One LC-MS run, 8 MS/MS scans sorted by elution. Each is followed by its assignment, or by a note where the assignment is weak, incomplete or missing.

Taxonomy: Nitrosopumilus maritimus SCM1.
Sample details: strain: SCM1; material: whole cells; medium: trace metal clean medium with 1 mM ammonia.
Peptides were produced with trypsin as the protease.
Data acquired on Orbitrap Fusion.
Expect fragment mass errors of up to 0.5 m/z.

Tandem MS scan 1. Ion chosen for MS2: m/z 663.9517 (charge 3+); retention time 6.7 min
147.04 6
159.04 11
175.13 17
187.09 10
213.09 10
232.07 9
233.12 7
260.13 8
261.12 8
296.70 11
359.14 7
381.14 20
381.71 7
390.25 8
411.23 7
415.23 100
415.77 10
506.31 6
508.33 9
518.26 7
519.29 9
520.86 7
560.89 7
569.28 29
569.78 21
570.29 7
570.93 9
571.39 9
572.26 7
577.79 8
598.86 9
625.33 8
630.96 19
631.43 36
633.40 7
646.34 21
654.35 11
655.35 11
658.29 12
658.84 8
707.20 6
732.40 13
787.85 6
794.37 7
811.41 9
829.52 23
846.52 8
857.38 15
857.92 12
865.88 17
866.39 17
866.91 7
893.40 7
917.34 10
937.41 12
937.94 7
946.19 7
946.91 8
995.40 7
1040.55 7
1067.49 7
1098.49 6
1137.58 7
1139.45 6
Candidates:
1. VC[Carbamidomethyl]SAC[Carbamidomethyl]TDGREFDC[Carbamidomethyl]TRR 0.75
Peak assignments:
147.04 6 ?
159.04 11 ?
175.13 17 y1
187.09 10 ?
213.09 10 ?
232.07 9 a2
233.12 7 ?
260.13 8 b2
261.12 8 ?
296.70 11 y4++
359.14 7 ?
381.14 20 ?
381.71 7 ?
390.25 8 ?
411.23 7 ?
415.23 100 y3-NH3
415.77 10 ?
506.31 6 ?
508.33 9 ?
518.26 7 ?
519.29 9 ?
520.86 7 ?
560.89 7 ?
569.28 29 ?
569.78 21 ?
570.29 7 ?
570.93 9 ?
571.39 9 ?
572.26 7 ?
577.79 8 ?
598.86 9 y9++
625.33 8 ?
630.96 19 y15+++
631.43 36 ?
633.40 7 b11-H2O++
646.34 21 ?
654.35 11 ?
655.35 11 ?
658.29 12 precursor-H2O+++
658.84 8 ?
707.20 6 ?
732.40 13 ?
787.85 6 ?
794.37 7 b7
811.41 9 ?
829.52 23 ?
846.52 8 ?
857.38 15 ?
857.92 12 ?
865.88 17 y14++
866.39 17 ?
866.91 7 ?
893.40 7 ?
917.34 10 ?
937.41 12 ?
937.94 7 ?
946.19 7 y15++
946.91 8 ?
995.40 7 ?
1040.55 7 ?
1067.49 7 ?
1098.49 6 ?
1137.58 7 ?
1139.45 6 y8

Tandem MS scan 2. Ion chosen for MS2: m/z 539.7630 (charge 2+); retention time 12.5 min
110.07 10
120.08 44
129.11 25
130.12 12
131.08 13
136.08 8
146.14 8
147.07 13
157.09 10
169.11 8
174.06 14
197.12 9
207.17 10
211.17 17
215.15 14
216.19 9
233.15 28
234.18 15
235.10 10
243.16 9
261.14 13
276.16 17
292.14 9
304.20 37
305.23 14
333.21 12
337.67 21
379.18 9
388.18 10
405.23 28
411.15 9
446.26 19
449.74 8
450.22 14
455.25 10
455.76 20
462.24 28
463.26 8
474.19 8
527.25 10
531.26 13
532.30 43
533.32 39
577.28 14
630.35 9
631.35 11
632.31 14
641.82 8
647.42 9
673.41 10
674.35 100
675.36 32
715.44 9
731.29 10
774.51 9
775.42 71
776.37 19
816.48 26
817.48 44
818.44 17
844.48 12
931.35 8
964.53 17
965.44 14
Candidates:
1. MESKENVNK 0.65
Peak assignments:
110.07 10 ?
120.08 44 ?
129.11 25 y1-H2O
130.12 12 ?
131.08 13 ?
136.08 8 ?
146.14 8 ?
147.07 13 y1
157.09 10 ?
169.11 8 ?
174.06 14 ?
197.12 9 ?
207.17 10 ?
211.17 17 ?
215.15 14 ?
216.19 9 ?
233.15 28 a2
234.18 15 ?
235.10 10 ?
243.16 9 b2-H2O or y2-H2O
261.14 13 y2 or b2
276.16 17 ?
292.14 9 ?
304.20 37 ?
305.23 14 ?
333.21 12 ?
337.67 21 ?
379.18 9 ?
388.18 10 ?
405.23 28 ?
411.15 9 ?
446.26 19 ?
449.74 8 ?
450.22 14 ?
455.25 10 ?
455.76 20 ?
462.24 28 ?
463.26 8 ?
474.19 8 y4
527.25 10 ?
531.26 13 ?
532.30 43 ?
533.32 39 ?
577.28 14 ?
630.35 9 ?
631.35 11 ?
632.31 14 ?
641.82 8 ?
647.42 9 ?
673.41 10 ?
674.35 100 ?
675.36 32 ?
715.44 9 ?
731.29 10 y6
774.51 9 ?
775.42 71 ?
776.37 19 ?
816.48 26 ?
817.48 44 ?
818.44 17 ?
844.48 12 ?
931.35 8 ?
964.53 17 ?
965.44 14 ?

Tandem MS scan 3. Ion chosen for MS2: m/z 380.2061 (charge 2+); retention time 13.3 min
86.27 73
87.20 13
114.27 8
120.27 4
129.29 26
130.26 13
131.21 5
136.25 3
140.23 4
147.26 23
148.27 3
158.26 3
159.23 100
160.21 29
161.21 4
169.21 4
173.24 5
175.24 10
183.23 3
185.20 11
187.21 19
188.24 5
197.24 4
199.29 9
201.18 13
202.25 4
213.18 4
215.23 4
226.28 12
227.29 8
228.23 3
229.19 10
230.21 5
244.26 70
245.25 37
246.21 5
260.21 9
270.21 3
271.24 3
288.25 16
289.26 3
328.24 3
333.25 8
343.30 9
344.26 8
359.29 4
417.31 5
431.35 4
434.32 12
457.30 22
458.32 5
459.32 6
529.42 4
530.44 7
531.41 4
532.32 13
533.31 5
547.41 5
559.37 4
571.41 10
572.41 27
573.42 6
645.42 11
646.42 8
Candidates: unknown

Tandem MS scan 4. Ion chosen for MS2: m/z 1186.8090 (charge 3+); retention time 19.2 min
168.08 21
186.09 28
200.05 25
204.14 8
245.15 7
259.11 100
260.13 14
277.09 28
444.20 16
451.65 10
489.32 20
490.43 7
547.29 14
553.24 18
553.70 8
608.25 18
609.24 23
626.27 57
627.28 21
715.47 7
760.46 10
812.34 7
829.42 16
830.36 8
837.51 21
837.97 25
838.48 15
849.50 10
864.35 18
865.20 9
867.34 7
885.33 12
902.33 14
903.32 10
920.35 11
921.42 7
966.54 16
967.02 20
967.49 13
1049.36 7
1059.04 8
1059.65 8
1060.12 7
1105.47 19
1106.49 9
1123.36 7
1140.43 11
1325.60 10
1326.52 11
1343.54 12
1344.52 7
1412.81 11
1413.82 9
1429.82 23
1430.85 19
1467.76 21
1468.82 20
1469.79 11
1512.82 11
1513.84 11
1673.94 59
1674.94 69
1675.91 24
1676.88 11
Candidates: unassigned

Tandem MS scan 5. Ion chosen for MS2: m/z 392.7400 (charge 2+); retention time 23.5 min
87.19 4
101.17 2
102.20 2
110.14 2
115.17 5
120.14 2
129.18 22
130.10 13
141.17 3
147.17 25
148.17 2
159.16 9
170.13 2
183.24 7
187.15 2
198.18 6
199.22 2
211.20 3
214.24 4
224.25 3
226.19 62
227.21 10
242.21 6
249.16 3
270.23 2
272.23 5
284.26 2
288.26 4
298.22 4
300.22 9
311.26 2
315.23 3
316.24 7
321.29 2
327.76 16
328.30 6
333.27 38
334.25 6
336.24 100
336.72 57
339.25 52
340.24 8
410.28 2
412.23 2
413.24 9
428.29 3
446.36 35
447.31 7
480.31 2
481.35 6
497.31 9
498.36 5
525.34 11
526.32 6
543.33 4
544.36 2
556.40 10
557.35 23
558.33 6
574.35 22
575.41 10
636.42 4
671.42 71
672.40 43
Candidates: no confident match

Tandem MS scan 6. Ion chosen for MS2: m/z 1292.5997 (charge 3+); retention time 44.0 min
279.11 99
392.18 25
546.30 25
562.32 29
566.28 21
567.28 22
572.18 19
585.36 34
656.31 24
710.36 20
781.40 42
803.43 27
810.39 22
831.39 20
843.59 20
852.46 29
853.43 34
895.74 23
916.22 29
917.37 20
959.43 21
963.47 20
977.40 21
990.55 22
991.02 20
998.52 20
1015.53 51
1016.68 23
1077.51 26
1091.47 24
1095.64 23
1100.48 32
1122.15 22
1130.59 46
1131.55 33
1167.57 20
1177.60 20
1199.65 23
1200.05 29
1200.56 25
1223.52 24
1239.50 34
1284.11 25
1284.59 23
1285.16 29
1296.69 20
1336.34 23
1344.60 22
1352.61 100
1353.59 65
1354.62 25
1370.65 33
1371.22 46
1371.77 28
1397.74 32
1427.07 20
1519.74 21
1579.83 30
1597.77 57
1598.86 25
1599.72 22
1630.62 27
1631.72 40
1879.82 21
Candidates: unknown

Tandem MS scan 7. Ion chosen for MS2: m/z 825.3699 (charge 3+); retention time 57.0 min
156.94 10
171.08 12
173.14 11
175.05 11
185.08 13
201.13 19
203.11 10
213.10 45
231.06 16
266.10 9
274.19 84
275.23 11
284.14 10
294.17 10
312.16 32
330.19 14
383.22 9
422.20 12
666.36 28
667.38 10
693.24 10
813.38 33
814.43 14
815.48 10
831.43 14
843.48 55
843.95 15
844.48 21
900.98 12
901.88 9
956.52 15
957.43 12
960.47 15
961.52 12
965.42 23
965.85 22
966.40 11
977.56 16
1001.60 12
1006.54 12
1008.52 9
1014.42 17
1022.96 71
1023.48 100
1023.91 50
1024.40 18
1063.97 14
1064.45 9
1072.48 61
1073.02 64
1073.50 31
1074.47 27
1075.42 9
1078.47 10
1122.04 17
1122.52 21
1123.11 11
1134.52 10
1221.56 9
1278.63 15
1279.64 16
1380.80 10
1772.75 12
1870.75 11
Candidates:
1. TSFQEMTNTGVRTNEENIDC[Carbamidomethyl]K 0.50
Peak assignments:
156.94 10 ?
171.08 12 b2-H2O
173.14 11 ?
175.05 11 ?
185.08 13 ?
201.13 19 ?
203.11 10 ?
213.10 45 ?
231.06 16 ?
266.10 9 ?
274.19 84 ?
275.23 11 ?
284.14 10 ?
294.17 10 ?
312.16 32 ?
330.19 14 ?
383.22 9 ?
422.20 12 y3
666.36 28 ?
667.38 10 ?
693.24 10 ?
813.38 33 ?
814.43 14 ?
815.48 10 ?
831.43 14 ?
843.48 55 ?
843.95 15 ?
844.48 21 ?
900.98 12 ?
901.88 9 ?
956.52 15 ?
957.43 12 ?
960.47 15 ?
961.52 12 ?
965.42 23 ?
965.85 22 ?
966.40 11 ?
977.56 16 ?
1001.60 12 ?
1006.54 12 ?
1008.52 9 ?
1014.42 17 ?
1022.96 71 ?
1023.48 100 b9-NH3
1023.91 50 ?
1024.40 18 ?
1063.97 14 ?
1064.45 9 ?
1072.48 61 ?
1073.02 64 ?
1073.50 31 ?
1074.47 27 ?
1075.42 9 ?
1078.47 10 ?
1122.04 17 ?
1122.52 21 y9
1123.11 11 ?
1134.52 10 y19-H2O++
1221.56 9 ?
1278.63 15 y10
1279.64 16 ?
1380.80 10 ?
1772.75 12 ?
1870.75 11 ?

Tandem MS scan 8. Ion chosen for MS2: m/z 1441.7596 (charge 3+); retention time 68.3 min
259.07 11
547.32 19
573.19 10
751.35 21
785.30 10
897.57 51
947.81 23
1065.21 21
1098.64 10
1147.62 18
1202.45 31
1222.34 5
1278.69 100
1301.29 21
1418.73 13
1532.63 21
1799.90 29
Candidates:
1. LQNTSDRILRFFVITFAM[Oxidation]LAC[Carbamidomethyl]STLVGLSSAYAADVQVTK 0.60
Peak assignments:
259.07 11 ?
547.32 19 ?
573.19 10 ?
751.35 21 ?
785.30 10 ?
897.57 51 ?
947.81 23 ?
1065.21 21 ?
1098.64 10 ?
1147.62 18 ?
1202.45 31 ?
1222.34 5 y33+++
1278.69 100 ?
1301.29 21 b22++
1418.73 13 ?
1532.63 21 ?
1799.90 29 ?